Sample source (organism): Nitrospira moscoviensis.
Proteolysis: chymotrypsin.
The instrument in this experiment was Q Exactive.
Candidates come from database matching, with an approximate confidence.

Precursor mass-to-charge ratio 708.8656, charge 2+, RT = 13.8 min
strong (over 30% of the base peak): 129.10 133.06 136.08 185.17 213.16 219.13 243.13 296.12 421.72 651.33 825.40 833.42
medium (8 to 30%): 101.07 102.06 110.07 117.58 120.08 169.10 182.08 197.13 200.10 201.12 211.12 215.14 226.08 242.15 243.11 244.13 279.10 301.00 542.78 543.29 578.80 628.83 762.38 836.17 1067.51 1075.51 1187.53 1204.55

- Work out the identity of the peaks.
  185.17	a2
136.08	imm. Y
213.16	b2
296.12	y2
243.13	int(LE)
833.42	y7
133.06	y1
762.38	y6
101.07	imm. Q
1075.51	y9
279.10	y2-NH3
1187.53	y10-NH3
197.13	int(PV)
1204.55	y10
102.06	imm. E
215.14	int(LE-CO)

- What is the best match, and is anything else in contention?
  VLENQANRPVYN
Est. probability: 99%

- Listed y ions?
  y1, y2, y6, y7, y9 and y10.

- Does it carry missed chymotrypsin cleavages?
  The enzyme failed to cut after L2 and Y11, giving a count of 2.